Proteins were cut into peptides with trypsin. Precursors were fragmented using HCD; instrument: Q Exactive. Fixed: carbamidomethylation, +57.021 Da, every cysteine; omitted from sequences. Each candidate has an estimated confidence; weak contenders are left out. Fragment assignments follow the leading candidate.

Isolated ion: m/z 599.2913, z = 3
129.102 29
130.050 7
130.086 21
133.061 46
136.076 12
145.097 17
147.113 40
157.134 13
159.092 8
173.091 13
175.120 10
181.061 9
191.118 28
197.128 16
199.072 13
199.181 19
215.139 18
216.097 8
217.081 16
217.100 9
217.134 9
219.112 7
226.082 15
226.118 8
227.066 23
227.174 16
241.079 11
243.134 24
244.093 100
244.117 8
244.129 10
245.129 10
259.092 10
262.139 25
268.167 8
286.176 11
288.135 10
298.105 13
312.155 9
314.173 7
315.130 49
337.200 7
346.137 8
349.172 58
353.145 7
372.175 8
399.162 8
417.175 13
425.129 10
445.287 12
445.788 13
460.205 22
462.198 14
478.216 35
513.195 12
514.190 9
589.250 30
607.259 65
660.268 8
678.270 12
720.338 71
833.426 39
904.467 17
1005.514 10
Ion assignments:
  129.102 y1-H2O+
  130.086 y1-NH3+
  145.097 TA-CO internal
  147.113 y1+
  173.091 TA internal
  191.118 AF-CO internal
  197.128 LT-H2O internal
  199.072 SE-H2O internal
  199.181 LI-CO internal
  215.139 LT internal
  216.097 a2+
  217.081 SE internal
  219.112 AF internal
  226.082 b2-H2O+
  227.066 b2-NH3+
  227.174 LI internal
  243.134 EL internal
  244.093 b2+
  244.129 y2-H2O+
  259.092 EE internal
  262.139 y2+
  268.167 LTA-H2O internal
  286.176 LTA internal
  298.105 b3-NH3+
  315.130 b3+
  349.172 y3+
  372.175 IEE internal
  460.205 y4-H2O+
  462.198 b4+
  478.216 y4+
  589.250 y5-H2O+
  607.259 y5+
  660.268 b6-H2O+
  678.270 b6+
  720.338 y6+
  833.426 y7+
  904.467 y8+
  1005.514 y9+
Potential peptides:
- DQAFSELTALIEESDK	very strong, 99%
Modifications: none | Chemical formula: C77H122N18O31 | Calculated monoisotopic mass: 1794.8523 Da | Precursor error: -0.1 ppm | Matched intensity: 77% | Observed mass: 1794.852 Da | Residues the ladder does not order: D1-Q2, S5-E6